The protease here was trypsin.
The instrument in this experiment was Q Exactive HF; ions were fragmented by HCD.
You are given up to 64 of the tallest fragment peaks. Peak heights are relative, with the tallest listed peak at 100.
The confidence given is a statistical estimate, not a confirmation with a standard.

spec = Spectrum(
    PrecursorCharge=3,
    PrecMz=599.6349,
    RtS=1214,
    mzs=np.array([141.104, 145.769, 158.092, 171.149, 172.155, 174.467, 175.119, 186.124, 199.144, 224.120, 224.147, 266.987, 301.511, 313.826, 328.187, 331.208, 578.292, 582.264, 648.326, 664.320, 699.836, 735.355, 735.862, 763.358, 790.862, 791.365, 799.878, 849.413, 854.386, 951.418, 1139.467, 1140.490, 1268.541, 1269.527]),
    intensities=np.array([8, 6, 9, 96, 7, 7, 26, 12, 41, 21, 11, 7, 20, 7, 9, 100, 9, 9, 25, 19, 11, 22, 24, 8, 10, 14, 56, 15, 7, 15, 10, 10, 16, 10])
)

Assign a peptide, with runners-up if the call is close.
#1 VVEAAGDRHVDTTDGVR, confident, 99%

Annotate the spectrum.
158.092 is y1-NH3; 171.149 is a2; 172.155 is a2 iso1; 175.119 is y1; 199.144 is b2; 328.187 is b3; 331.208 is y3; 578.292 is y10^2+; 648.326 is y6; 664.320 is y12^2+; 699.836 is y13^2+; 735.355 is y14^2+; 735.862 is y14^2+ iso1; 763.358 is y7; 791.365 is y15-NH3^2+; 799.878 is y15^2+; 849.413 is y16^2+